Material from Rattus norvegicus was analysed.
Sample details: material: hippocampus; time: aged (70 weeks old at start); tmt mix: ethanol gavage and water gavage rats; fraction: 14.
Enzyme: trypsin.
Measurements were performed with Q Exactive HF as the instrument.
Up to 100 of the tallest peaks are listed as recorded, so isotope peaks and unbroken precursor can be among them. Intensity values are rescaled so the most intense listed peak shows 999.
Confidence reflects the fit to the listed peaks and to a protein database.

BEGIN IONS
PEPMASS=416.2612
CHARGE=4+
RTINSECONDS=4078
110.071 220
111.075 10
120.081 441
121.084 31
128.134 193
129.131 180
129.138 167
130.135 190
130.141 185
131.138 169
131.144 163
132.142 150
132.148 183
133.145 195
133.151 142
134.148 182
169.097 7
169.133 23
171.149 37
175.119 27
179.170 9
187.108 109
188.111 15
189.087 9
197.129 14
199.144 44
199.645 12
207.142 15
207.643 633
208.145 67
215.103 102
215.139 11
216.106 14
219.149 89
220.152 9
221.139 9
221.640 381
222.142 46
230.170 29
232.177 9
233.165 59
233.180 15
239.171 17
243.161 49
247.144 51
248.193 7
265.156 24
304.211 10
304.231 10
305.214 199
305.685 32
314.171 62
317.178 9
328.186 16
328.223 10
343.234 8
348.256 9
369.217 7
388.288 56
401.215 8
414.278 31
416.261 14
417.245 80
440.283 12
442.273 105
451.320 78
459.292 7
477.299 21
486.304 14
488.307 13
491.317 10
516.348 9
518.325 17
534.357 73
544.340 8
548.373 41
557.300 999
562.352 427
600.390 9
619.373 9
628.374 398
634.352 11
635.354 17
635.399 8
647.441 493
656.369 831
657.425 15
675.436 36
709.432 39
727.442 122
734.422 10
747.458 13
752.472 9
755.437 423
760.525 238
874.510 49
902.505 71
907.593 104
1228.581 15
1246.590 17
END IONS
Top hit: (tmtpro)-HDVVFLIT(-h2o)K(tmtpro)
Assignment confidence: strong, 90%
Could also be: -
Mass error: -0.3 ppm | Share of listed intensity explained: 80% | Protein: Clathrin heavy chain 1 (Cltc, P11442) | Organism: Rattus norvegicus | Measured neutral mass: 1661.016 Da | Order not shown by the fragments: none
Explained peaks: 557.300 [b2], 656.369 [b3], 647.441 [y3], 120.081 [immonium F], 755.437 [b4], 628.374 [a3], 221.640 [b1++], 760.525 [y4], 110.071 [immonium H], 305.214 [intact tag], 133.145 [reporter], 128.134 [reporter], 130.135 [reporter], 130.141 [reporter], 132.148 [reporter], 134.148 [reporter], 129.131 [reporter], 131.138 [reporter], 129.138 [reporter], 131.144 [reporter], 132.142 [reporter], 133.151 [reporter], 727.442 [a4], 187.108 [internal DV-CO], 442.273 [b1], 907.593 [y5], 215.103 [internal DV], 219.149 [internal VF-CO], 451.320 [y1], 534.357 [y2], 902.505 [b5], 314.171 [internal DVV], 247.144 [internal VF], 874.510 [a5], 222.142 [b1++ isotope], 199.144 [internal VV], 171.149 [internal VV-CO], 121.084 [immonium F isotope], 414.278 [a1], 169.133 [internal IT(-h2o)-CO], 188.111 [internal DV-CO isotope], 197.129 [internal IT(-h2o)], 416.261 [prec++++], 216.106 [internal DV isotope], 111.075 [immonium H isotope], 220.152 [internal VF-CO isotope], 516.348 [y2-H2O], 369.217 [b4-H2O++]